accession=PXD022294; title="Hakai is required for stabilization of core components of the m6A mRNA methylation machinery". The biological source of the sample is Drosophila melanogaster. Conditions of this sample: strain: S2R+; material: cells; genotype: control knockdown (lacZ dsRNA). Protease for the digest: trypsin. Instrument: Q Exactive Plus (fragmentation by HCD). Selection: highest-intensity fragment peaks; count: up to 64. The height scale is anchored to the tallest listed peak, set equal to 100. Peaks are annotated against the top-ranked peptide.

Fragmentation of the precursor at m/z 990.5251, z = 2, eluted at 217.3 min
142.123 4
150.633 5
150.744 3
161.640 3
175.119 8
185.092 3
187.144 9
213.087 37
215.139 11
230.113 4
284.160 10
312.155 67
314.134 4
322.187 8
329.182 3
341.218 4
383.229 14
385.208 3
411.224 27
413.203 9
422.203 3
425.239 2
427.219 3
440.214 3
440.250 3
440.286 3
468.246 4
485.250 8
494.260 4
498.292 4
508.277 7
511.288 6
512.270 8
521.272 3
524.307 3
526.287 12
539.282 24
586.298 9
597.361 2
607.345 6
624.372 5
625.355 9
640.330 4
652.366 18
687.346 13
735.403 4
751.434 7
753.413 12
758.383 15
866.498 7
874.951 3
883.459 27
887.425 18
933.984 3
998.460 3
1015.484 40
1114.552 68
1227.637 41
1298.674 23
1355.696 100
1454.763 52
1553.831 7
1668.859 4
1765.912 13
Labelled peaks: y1 at 175.12 | int. PD-CO at 185.09 | a2 at 187.14 | int. PD at 213.09 | b2 at 215.14 | int. PDV at 312.16 | int. TPD at 314.13 | y2 at 322.19 | int. IVQ at 341.22 | int. PDVV at 411.22 | int. TPDV at 413.20 | b4 at 427.22 | int. PDVVG at 468.25 | y3 at 485.25 | a5 at 498.29 | b5-H2O at 508.28 | b5 at 526.29 | int. PDVVGA at 539.28 | y4 at 586.30 | a6 at 597.36 | b6-H2O at 607.35 | b6 at 625.36 | y5 at 687.35 | b8-H2O at 735.40 | b8 at 753.41 | y6 at 758.38 | b9 at 866.50 | y16-NH3^2 at 874.95 | y16^2 at 883.46 | y7 at 887.43 | y17^2 at 933.98 | y8-NH3 at 998.46 | y8 at 1015.48 | y9 at 1114.55 | y10 at 1227.64 | y11 at 1298.67 | y12 at 1355.70 | y13 at 1454.76 | y14 at 1553.83 | y15 at 1668.86 | y16 at 1765.91
Potential peptides:
1. ITPDVVGAIVQEATTYFR (prob. 99%)
Mods: none | Elemental formula: C90H142N22O28 | Precursor error: -0.4 ppm | Bonds covered: 17 of 17 | Source protein: Leucine-rich PPR motif-containing protein, mitochondrial (bsf, Q9VJ86) | Residues: 569-586 | Measured neutral mass: 1979.036 Da